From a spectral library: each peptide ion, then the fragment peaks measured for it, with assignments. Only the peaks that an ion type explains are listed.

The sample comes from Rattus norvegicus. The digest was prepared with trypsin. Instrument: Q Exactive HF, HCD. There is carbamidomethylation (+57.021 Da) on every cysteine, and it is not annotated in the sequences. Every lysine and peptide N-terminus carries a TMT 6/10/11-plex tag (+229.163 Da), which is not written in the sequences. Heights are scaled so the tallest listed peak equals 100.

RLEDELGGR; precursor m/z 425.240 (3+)
102.056 21 [immonium E]
112.088 20 [immonium R-NH3]
158.093 33 [y(1)-NH3]
175.119 100 [y(1)]
230.171 23 [whole tag]
272.137 9 [y(3)-NH3]
289.162 42 [y(3)]
314.704 10 [b(3) 2+]
372.217 45 [b(4) 2+]
402.245 37 [y(4)]
436.742 20 [b(5) 2+]
482.335 14 [b(2)-NH3]
493.281 9 [b(6) 2+]
513.278 10 [y(5)-H2O]
521.797 8 [b(7) 2+]
531.292 28 [y(5)]
550.297 11 [b(8) 2+]
628.406 12 [b(3)]
646.319 14 [y(6)]
726.403 10 [b(4)-NH3]
855.440 9 [b(5)-NH3]
Match probability: 99%